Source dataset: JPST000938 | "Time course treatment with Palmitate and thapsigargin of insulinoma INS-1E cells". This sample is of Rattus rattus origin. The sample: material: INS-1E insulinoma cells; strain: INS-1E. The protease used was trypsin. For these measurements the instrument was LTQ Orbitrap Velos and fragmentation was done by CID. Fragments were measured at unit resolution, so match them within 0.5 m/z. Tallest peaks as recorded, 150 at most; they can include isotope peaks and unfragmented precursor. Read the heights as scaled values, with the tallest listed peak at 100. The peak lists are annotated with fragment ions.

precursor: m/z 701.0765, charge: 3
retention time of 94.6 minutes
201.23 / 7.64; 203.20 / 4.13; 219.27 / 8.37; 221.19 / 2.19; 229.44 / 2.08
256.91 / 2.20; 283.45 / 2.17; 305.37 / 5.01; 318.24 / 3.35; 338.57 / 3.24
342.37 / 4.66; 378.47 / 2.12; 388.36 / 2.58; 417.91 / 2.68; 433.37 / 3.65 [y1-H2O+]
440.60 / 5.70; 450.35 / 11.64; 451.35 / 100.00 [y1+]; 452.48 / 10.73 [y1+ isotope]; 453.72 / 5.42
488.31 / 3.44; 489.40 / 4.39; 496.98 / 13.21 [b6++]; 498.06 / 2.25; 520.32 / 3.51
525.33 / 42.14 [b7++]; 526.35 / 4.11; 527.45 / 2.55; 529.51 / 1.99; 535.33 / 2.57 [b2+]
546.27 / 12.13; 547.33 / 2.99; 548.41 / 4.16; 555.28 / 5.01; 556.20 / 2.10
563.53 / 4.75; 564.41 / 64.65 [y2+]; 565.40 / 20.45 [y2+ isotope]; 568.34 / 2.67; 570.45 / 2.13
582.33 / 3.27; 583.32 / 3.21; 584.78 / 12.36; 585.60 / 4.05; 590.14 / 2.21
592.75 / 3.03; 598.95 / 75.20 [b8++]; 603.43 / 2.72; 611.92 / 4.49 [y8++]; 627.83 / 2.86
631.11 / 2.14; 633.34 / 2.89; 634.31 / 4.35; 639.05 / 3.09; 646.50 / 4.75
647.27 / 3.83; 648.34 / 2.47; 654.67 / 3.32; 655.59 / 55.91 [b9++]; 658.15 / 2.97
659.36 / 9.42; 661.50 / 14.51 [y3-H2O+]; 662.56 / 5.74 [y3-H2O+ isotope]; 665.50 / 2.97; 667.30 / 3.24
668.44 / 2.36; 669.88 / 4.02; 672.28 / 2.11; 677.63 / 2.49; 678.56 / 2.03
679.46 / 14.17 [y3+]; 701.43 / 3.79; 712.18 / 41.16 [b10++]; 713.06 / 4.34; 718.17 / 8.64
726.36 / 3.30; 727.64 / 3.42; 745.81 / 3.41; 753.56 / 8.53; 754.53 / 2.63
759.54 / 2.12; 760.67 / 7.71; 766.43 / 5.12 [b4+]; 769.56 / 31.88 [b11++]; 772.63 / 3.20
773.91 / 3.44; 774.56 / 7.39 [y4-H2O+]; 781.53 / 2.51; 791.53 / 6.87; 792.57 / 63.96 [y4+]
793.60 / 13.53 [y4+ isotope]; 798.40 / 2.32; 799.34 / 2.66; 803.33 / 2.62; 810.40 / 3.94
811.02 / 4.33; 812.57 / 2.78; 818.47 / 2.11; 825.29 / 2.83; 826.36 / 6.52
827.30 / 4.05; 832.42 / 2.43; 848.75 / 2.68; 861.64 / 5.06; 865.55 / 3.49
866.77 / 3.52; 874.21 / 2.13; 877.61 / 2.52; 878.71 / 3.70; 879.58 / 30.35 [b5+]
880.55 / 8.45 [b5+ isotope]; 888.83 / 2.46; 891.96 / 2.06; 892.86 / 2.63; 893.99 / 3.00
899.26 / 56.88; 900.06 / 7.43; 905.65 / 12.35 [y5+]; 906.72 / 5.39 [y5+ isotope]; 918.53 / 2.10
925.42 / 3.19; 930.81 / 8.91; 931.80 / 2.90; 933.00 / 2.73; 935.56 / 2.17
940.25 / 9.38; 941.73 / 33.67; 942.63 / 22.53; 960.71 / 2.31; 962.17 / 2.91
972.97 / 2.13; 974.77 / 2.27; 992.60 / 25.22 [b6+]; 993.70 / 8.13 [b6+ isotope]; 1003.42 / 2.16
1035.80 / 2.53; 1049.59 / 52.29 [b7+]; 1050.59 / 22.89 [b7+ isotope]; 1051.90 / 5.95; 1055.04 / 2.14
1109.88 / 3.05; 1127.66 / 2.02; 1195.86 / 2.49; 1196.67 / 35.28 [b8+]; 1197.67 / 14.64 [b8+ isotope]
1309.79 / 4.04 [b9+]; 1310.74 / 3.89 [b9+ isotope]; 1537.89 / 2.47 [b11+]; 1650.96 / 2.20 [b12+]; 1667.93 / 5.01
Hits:
#1 [+304.2054]-TEC[+57.0215]ALLGFLLDLK[+304.2054] (confidence 60%)
#2 [+304.2054]-TEC[+57.0215]ALLGFILDLK[+304.2054] (confidence 40%)
These differ only by I and L, which have the same mass.